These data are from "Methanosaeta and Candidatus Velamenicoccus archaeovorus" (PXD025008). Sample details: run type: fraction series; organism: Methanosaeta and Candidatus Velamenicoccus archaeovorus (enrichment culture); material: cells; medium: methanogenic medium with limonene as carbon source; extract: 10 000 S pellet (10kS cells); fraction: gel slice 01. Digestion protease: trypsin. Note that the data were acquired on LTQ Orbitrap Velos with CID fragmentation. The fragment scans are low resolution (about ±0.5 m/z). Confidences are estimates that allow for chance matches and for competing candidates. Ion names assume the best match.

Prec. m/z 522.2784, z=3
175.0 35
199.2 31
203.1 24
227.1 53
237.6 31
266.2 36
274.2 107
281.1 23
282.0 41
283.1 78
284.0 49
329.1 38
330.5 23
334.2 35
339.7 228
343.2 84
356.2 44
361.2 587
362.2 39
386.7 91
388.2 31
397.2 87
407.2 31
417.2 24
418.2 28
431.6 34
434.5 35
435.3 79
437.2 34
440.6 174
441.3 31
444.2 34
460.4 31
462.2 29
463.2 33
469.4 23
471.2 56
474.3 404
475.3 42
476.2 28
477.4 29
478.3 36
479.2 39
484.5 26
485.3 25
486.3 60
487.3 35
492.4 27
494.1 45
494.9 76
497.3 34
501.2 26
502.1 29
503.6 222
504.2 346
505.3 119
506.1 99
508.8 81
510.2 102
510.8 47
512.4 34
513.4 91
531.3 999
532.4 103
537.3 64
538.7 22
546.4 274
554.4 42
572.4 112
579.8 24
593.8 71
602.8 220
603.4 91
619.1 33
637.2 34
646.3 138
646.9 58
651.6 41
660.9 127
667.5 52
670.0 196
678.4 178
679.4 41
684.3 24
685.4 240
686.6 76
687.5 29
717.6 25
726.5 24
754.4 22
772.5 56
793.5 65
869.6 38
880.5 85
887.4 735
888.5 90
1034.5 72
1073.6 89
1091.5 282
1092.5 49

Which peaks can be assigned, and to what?
531.3  y5
887.4  b8
361.2  y3
474.3  y4
1091.5  b10
546.4  b10^2
685.4  b6
339.7  y6^2
602.8  b11^2
670.0  y12^2
678.4  y6
440.6  y8^2
646.3  b12^2
660.9  y12-H2O^2
572.4  b5
274.2  y2
532.4  y5 M+1
513.4  y5-H2O
386.7  b7^2
888.5  b8 M+1
1073.6  b10-H2O
397.2  y7^2
880.5  y8
343.2  y3-H2O or b6^2
508.8  b9-H2O^2
1034.5  b9
793.5  y7
471.2  b4
772.5  b7
1092.5  b10 M+1
356.2  b3
475.3  y4 M+1
679.4  y6 M+1
362.2  y3 M+1
497.3  y9^2
199.2  a2
726.5  y13^2
754.4  b7-H2O

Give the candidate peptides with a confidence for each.
1. ILEDTLSDFGLSVR: 0.99

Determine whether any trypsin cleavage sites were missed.
Missed cleavages: none.

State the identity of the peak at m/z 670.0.
At m/z 670.0: y12^2, corresponding to the last 12 residues (EDTLSDFGLSVR), charge 2+.

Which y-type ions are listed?
y2, y3, y4, y5, y6, y7, y8, y9, y12 and y13.